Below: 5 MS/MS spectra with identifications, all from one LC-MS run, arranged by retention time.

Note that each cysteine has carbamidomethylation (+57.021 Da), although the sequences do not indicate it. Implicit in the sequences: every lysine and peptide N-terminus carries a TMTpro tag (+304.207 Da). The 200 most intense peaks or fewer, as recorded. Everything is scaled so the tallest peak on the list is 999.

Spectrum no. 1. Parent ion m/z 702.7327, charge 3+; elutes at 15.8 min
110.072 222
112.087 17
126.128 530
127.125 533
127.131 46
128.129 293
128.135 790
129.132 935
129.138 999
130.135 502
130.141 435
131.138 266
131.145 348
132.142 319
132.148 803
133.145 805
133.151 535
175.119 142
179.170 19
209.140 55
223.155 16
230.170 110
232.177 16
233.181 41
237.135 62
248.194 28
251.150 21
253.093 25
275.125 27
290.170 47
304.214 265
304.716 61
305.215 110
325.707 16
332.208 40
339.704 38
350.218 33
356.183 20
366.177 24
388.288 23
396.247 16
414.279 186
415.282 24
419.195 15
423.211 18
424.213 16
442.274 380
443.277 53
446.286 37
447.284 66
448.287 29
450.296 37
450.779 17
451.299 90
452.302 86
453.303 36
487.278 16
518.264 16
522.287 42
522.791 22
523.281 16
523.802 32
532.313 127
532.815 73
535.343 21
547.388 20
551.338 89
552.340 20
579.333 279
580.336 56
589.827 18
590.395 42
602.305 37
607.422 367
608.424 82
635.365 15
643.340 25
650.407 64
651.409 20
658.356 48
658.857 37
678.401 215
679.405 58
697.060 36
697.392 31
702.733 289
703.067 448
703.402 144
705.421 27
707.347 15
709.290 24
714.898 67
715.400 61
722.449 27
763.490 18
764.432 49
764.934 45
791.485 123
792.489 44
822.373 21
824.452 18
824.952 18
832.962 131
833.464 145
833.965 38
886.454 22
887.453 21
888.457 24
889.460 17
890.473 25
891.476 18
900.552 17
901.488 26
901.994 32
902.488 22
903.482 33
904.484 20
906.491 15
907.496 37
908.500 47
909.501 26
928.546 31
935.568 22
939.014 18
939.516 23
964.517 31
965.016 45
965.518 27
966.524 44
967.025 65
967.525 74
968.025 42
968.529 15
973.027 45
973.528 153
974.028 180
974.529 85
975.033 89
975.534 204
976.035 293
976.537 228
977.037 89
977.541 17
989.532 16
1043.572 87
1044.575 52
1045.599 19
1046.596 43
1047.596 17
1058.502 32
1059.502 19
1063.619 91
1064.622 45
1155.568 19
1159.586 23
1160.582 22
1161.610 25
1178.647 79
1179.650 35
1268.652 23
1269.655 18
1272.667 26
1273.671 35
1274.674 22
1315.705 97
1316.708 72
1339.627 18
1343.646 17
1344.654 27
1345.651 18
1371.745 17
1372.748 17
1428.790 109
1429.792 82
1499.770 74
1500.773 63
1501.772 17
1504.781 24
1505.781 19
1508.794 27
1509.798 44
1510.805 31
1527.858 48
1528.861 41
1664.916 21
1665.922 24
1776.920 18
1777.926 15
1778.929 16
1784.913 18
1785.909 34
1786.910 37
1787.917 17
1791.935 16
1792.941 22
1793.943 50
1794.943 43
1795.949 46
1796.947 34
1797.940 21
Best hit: HHVLHDQNVDKR
How sure: 0.99
Marked peaks:
110.072	imm H
112.087	imm R-NH3
126.128	reporter
127.125	reporter
127.131	reporter
128.129	reporter
128.135	reporter
129.132	reporter
129.138	reporter
130.135	reporter
130.141	reporter
131.138	reporter
131.145	reporter
132.142	reporter
132.148	reporter
133.145	reporter
133.151	reporter
175.119	y1
209.140	int. HV-CO
223.155	int. LH-CO
237.135	int. HV
251.150	int. LH
253.093	int. HD
290.170	b2 2+
304.214	y2 2+
304.716	y2 2+ iso1
305.215	intact tag
339.704	b3 2+
350.218	int. HVL
366.177	int. LHD
396.247	b4 2+
414.279	a1
415.282	a1 iso1
442.274	b1
443.277	b1 iso1
487.278	int. HVLH
522.287	b6 2+
522.791	b6 2+ iso1
523.802	y6-NH3 2+
532.313	y6 2+
532.815	y6 2+ iso1
551.338	a2
552.340	a2 iso1
579.333	b2
580.336	b2 iso1
589.827	y7 2+
590.395	y2-NH3
607.422	y2
608.424	y2 iso1
643.340	b8 2+
650.407	a3
651.409	a3 iso1
658.356	y8 2+
658.857	y8 2+ iso1
678.401	b3
679.405	b3 iso1
697.060	precursor-NH3 3+
697.392	precursor-NH3 3+ iso1
702.733	precursor 3+
703.067	precursor 3+ iso1
703.402	precursor 3+ iso2
705.421	y3-NH3
714.898	y9 2+
715.400	y9 2+ iso1
722.449	y3
763.490	a4
764.432	y10 2+
764.934	y10 2+ iso1
791.485	b4
792.489	b4 iso1
824.452	y11-NH3 2+
824.952	y11-NH3 2+ iso1
832.962	y11 2+
833.464	y11 2+ iso1
833.965	y11 2+ iso2
900.552	a5
928.546	b5
935.568	y5
1043.572	b6
1044.575	b6 iso1
1045.599	y6-H2O
1046.596	y6-NH3
1047.596	y6-NH3 iso1
1063.619	y6
1064.622	y6 iso1
1161.610	y7-NH3
1178.647	y7
1179.650	y7 iso1
1268.652	b8-NH3
1269.655	b8-NH3 iso1
1315.705	y8
1316.708	y8 iso1
1428.790	y9
1429.792	y9 iso1
1499.770	b10
1500.773	b10 iso1
1501.772	b10 iso2
1527.858	y10
1528.861	y10 iso1
1664.916	y11
1665.922	y11 iso1

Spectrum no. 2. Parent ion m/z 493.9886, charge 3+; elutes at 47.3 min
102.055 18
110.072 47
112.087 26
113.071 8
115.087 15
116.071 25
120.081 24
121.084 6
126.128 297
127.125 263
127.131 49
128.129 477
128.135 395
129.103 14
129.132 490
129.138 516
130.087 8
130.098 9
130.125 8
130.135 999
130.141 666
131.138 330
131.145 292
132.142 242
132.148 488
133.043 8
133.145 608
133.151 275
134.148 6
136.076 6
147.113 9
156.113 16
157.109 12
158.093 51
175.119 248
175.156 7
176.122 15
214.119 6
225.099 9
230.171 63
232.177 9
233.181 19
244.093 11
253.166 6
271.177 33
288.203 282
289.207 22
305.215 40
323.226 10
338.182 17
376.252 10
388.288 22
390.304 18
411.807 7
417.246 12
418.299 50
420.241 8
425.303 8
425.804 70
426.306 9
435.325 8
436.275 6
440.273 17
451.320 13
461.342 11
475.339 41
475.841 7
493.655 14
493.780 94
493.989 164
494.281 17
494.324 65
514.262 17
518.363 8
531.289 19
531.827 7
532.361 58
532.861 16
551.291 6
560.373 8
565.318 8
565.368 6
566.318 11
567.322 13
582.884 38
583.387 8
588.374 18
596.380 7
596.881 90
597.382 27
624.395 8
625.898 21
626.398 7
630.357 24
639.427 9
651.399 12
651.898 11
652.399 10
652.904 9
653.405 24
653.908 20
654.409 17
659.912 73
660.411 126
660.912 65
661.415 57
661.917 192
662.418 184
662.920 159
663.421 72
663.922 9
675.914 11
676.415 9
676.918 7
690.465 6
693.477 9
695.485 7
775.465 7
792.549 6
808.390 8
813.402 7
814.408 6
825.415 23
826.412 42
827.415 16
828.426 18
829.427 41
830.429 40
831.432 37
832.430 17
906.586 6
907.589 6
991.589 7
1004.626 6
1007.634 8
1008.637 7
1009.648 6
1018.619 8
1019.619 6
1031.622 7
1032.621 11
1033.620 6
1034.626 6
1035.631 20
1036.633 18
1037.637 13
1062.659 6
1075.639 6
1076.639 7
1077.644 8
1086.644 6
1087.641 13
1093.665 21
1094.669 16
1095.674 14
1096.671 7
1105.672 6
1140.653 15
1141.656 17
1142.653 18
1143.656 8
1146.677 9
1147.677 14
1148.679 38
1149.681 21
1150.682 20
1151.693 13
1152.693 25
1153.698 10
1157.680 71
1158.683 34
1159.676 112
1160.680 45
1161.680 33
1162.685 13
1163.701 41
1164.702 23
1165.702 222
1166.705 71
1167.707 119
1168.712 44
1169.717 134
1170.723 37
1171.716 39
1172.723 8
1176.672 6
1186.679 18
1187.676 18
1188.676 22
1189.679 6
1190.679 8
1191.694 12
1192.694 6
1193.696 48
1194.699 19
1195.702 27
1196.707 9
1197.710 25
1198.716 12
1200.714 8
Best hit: LKVNELR
How sure: 0.99
Marked peaks:
102.055	imm E
112.087	imm R-NH3
126.128	reporter
127.125	reporter
127.131	reporter
128.129	reporter
128.135	reporter
129.132	reporter
129.138	reporter
130.135	reporter
130.141	reporter
131.138	reporter
131.145	reporter
132.142	reporter
132.148	reporter
133.145	reporter
133.151	reporter
134.148	reporter
157.109	y1-H2O
158.093	y1-NH3
175.119	y1
176.122	y1 iso1
271.177	y2-NH3
288.203	y2
289.207	y2 iso1
305.215	intact tag
390.304	a1
417.246	y3
418.299	b1
425.804	b2 2+
426.306	b2 2+ iso1
475.339	b3 2+
475.841	b3 2+ iso1
493.989	precursor 3+
494.324	precursor 3+ iso1
514.262	y4-NH3
531.289	y4
532.361	b4 2+
532.861	b4 2+ iso1
588.374	b5-NH3 2+
596.881	b5 2+
597.382	b5 2+ iso1
630.357	y5
775.465	int. KVNE
1062.659	y6

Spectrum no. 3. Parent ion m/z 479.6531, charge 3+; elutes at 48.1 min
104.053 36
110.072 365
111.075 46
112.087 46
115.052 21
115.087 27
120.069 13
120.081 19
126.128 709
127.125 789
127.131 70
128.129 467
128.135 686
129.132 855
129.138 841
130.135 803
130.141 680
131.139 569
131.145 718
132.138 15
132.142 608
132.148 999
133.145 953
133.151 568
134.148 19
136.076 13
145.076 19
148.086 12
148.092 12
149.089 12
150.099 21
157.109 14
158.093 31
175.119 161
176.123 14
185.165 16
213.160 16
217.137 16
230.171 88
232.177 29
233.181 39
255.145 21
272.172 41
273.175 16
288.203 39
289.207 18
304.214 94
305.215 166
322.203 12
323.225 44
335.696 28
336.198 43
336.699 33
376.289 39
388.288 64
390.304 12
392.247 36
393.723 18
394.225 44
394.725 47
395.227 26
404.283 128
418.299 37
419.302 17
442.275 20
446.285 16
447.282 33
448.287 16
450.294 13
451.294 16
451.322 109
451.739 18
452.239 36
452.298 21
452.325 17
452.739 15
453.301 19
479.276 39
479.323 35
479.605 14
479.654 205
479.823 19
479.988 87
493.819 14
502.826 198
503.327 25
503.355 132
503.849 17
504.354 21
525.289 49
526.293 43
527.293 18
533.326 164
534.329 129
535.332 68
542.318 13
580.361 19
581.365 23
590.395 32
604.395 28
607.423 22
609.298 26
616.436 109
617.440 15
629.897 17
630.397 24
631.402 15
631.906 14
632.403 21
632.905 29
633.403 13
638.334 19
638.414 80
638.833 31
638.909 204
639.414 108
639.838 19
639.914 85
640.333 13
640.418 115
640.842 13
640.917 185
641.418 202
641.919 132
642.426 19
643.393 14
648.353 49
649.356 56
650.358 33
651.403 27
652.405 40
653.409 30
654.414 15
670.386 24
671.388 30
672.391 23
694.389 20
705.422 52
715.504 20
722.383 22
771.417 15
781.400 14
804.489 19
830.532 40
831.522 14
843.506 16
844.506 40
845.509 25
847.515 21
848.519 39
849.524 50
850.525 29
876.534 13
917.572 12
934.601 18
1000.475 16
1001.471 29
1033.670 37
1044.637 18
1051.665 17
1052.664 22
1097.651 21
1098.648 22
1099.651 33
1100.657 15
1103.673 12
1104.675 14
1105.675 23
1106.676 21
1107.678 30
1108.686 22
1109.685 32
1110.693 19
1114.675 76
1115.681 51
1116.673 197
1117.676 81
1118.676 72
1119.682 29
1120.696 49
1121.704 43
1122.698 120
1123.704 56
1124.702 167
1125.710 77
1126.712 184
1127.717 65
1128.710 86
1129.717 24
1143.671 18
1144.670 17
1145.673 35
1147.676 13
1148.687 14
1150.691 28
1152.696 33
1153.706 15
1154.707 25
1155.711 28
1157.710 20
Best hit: VVLVDRK
How sure: 0.90
Marked peaks:
112.087	imm R-NH3
126.128	reporter
127.125	reporter
127.131	reporter
128.129	reporter
128.135	reporter
129.132	reporter
129.138	reporter
130.135	reporter
130.141	reporter
131.139	reporter
131.145	reporter
132.138	reporter
132.142	reporter
132.148	reporter
133.145	reporter
133.151	reporter
134.148	reporter
304.214	y2 2+
305.215	intact tag
376.289	a1
404.283	b1
451.322	y1
479.654	precursor 3+
479.988	precursor 3+ iso1
493.819	b6 2+
503.355	b2
504.354	b2 iso1
590.395	y2-NH3
607.423	y2
616.436	b3
617.440	b3 iso1
705.422	y3-NH3
715.504	b4
804.489	y4-NH3
830.532	b5
917.572	y5-NH3
934.601	y5
1033.670	y6

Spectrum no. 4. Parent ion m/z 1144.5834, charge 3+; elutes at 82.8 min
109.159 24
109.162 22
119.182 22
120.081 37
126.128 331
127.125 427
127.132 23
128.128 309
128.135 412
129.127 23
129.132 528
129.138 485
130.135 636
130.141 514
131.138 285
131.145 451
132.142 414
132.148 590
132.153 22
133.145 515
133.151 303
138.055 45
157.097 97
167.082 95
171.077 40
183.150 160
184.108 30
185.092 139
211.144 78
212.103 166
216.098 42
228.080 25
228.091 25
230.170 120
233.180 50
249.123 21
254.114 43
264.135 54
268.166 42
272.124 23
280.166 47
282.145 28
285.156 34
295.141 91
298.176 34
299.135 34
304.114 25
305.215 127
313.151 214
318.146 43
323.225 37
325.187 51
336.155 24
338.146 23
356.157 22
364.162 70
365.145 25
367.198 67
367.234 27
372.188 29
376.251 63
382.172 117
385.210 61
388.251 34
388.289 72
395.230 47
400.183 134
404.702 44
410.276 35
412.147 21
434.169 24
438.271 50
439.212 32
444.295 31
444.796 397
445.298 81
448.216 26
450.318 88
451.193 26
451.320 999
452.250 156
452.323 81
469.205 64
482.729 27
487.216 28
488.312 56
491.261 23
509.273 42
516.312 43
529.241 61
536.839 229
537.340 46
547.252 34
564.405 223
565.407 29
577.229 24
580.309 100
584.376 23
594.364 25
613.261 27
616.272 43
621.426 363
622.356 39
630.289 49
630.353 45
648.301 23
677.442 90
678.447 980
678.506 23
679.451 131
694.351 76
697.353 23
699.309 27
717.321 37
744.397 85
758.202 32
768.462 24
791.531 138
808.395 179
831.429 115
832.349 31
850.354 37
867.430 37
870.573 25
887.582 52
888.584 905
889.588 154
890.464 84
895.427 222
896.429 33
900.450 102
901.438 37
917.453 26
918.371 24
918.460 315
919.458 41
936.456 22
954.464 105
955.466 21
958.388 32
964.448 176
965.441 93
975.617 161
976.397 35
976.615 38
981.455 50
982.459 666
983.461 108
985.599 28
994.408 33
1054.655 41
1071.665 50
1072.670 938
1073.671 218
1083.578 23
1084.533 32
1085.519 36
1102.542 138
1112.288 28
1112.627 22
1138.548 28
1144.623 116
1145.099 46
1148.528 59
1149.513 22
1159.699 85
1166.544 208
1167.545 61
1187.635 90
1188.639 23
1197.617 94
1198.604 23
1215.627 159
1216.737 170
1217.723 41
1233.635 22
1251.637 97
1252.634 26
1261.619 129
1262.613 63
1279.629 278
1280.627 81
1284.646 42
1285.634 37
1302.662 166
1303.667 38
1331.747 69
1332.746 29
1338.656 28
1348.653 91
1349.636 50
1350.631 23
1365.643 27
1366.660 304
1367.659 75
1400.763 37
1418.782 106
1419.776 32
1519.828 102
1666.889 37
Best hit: M(+15.99)QNNSSPSISPNTSFTSDGSPSPLGGIK
How sure: 0.99
Marked peaks:
120.081	imm F
126.128	reporter
127.125	reporter
127.132	reporter
128.128	reporter
128.135	reporter
129.127	reporter
129.132	reporter
129.138	reporter
130.135	reporter
130.141	reporter
131.138	reporter
131.145	reporter
132.142	reporter
132.148	reporter
132.153	reporter
133.145	reporter
133.151	reporter
157.097	int. SP-CO
167.082	int. SP-H2O
183.150	int. PL-CO
184.108	int. PN-CO
185.092	int. SP
211.144	int. PL
212.103	int. PN
216.098	int. NT
249.123	int. FT
254.114	int. SSP-H2O
264.135	int. PSP-H2O
268.166	int. PLG
272.124	int. SSP
280.166	int. PSI-H2O
282.145	int. PSP
295.141	int. PNT-H2O
298.176	int. PSI
299.135	int. SPN
304.114	int. TSD
305.215	intact tag
313.151	int. PNT
318.146	int. TSF-H2O
325.187	int. PLGG
336.155	int. TSF
385.210	int. SPSI
395.230	int. PSPL
400.183	int. SPNT
438.271	int. PLGGI
444.796	y6 2+
445.298	y6 2+ iso1
451.320	y1
452.250	b1
452.323	y1 iso1
488.312	y7 2+
509.273	int. PSPLGG
516.312	b2-CH4SO
536.839	y8 2+
537.340	y8 2+ iso1
547.252	int. PNTSF
564.405	y2
565.407	y2 iso1
580.309	b2
621.426	y3
630.353	b3-CH4SO
648.301	int. PNTSFT
678.447	y4
679.451	y4 iso1
694.351	b3
744.397	b4-CH4SO
791.531	y5
808.395	b4
831.429	b5-CH4SO
867.430	a5
888.584	y6
889.588	y6 iso1
895.427	b5
896.429	b5 iso1
918.460	b6-CH4SO
919.458	b6-CH4SO iso1
954.464	a6
955.466	a6 iso1
964.448	b6-H2O
975.617	y7
976.615	y7 iso1
982.459	b6
983.461	b6 iso1
1054.655	y8-H2O
1072.670	y8
1073.671	y8 iso1
1102.542	b8-CH4SO
1138.548	a8
1148.528	b8-H2O
1149.513	b8-NH3
1159.699	y9
1166.544	b8
1167.545	b8 iso1
1215.627	b9-CH4SO
1251.637	a9
1252.634	a9 iso1
1261.619	b9-H2O
1262.613	b9-H2O iso1
1279.629	b9
1280.627	b9 iso1
1302.662	b10-CH4SO
1303.667	b10-CH4SO iso1
1331.747	y11
1332.746	y11 iso1
1338.656	a10
1348.653	b10-H2O
1349.636	b10-NH3
1350.631	b10-NH3 iso1
1366.660	b10
1367.659	b10 iso1
1400.763	y12-H2O
1418.782	y12
1419.776	y12 iso1
1519.828	y13
1666.889	y14

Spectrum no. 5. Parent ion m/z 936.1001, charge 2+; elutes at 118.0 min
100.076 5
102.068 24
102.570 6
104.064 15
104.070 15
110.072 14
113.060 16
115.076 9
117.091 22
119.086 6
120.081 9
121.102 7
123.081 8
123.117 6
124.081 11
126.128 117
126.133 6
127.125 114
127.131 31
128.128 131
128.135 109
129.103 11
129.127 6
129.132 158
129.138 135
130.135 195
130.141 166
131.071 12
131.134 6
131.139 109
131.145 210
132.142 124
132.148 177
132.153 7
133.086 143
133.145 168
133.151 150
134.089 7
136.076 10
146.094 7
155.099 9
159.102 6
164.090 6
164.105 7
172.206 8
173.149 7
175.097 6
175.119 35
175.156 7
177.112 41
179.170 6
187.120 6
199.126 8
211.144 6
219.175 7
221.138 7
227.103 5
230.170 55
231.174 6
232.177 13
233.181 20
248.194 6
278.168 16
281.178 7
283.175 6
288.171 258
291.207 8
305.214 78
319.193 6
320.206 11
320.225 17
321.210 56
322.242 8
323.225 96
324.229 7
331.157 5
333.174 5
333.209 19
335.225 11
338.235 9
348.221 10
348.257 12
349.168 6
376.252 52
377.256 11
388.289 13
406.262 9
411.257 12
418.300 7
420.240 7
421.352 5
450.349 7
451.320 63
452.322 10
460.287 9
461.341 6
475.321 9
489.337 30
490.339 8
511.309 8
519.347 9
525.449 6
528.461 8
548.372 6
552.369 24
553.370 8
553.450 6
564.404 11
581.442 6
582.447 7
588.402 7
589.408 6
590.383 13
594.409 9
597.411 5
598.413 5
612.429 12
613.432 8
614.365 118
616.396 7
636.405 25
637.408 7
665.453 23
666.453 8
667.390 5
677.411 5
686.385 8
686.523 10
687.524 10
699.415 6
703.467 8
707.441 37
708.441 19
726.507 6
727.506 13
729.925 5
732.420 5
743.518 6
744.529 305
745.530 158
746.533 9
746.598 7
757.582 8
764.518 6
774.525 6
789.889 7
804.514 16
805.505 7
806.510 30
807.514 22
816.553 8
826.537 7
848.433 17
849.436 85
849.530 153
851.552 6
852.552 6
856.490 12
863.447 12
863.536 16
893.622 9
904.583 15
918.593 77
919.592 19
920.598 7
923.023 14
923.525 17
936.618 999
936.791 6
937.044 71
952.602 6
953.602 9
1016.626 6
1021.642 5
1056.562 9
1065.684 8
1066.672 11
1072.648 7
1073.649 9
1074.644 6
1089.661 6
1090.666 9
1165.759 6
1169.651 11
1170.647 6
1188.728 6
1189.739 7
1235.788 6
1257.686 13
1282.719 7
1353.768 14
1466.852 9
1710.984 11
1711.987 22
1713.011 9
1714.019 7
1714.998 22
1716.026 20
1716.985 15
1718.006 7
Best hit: AIFAVLTSVLTK
How sure: 0.90
Marked peaks:
120.081	imm F
126.128	reporter
126.133	reporter
127.125	reporter
127.131	reporter
128.128	reporter
128.135	reporter
129.127	reporter
129.132	reporter
129.138	reporter
130.135	reporter
130.141	reporter
131.134	reporter
131.139	reporter
131.145	reporter
132.142	reporter
132.148	reporter
132.153	reporter
133.145	reporter
133.151	reporter
305.214	intact tag
348.257	a1
376.252	b1
377.256	b1 iso1
451.320	y1
452.322	y1 iso1
461.341	a2
489.337	b2
490.339	b2 iso1
552.369	y2
553.370	y2 iso1
636.405	b3
637.408	b3 iso1
665.453	y3
666.453	y3 iso1
707.441	b4
708.441	b4 iso1
764.518	y4
806.510	b5
807.514	b5 iso1
851.552	y5
852.552	y5 iso1
952.602	y6
1065.684	y7
1089.661	b8-H2O
1188.728	b9-H2O
1189.739	b9-H2O iso1
1235.788	y9

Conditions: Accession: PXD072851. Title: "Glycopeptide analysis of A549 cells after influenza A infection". Host proteins cross-linked to influenza A haemagglutinin were knocked down by siRNA in A549 cells, and the effect on the host proteome and on haemagglutinin glycosylation after infection was measured. Full proteome and glycopeptide-enriched samples were TMT-labelled, pooled and pre-fractionated before LC-MS/MS; these runs are full-proteome fractions of one TMT set. Experimental condition: organism: Homo sapiens; influenza A virus; strain: A549; material: cells; fraction: F13. Enzymatic digestion was performed using trypsin. Fragmentation: HCD.